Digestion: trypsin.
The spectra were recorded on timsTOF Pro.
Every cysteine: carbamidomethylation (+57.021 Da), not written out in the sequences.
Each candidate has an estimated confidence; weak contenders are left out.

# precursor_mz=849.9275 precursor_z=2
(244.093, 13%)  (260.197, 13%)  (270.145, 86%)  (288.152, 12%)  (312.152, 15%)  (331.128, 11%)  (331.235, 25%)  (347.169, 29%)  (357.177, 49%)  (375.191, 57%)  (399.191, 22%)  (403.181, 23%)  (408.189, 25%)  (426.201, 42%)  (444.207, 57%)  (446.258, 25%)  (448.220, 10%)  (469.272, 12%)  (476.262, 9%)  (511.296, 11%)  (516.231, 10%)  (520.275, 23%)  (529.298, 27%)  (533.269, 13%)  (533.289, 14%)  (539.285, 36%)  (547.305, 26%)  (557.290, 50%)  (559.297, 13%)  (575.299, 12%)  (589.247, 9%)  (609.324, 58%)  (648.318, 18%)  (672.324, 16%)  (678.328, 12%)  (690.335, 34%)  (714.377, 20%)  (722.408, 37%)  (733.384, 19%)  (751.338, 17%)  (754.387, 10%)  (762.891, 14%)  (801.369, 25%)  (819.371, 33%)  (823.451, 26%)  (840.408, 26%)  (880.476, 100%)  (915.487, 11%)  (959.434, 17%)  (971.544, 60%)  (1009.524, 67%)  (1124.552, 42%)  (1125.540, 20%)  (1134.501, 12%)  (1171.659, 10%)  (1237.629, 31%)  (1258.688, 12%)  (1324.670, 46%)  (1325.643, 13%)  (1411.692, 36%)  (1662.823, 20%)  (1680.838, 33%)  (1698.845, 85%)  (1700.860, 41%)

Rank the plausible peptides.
{"SSLSSLDEGTLYDALK": "almost certain"}

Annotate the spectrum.
880.476: y8 | 270.145: b3-H2O | 1698.845: prec | 1009.524: y9 | 609.324: y5 | 375.191: b4 | 444.207: b5-H2O | 557.290: b6-H2O | 357.177: b4-H2O | 1324.670: y12 | 1124.552: y10 | 722.408: y6 | 1411.692: y13 | 690.335: b7 | 819.371: b8 | 1237.629: y11 | 823.451: y7 | 547.305: a6 | 446.258: y4 | 801.369: b8-H2O | 331.235: y3 | 403.181: internal SSLD | 959.434: b10-H2O | 672.324: b7-H2O | 762.891: y14++ | 260.197: y2 | 575.299: b6 | 288.152: b3 | 754.387: y14-NH3++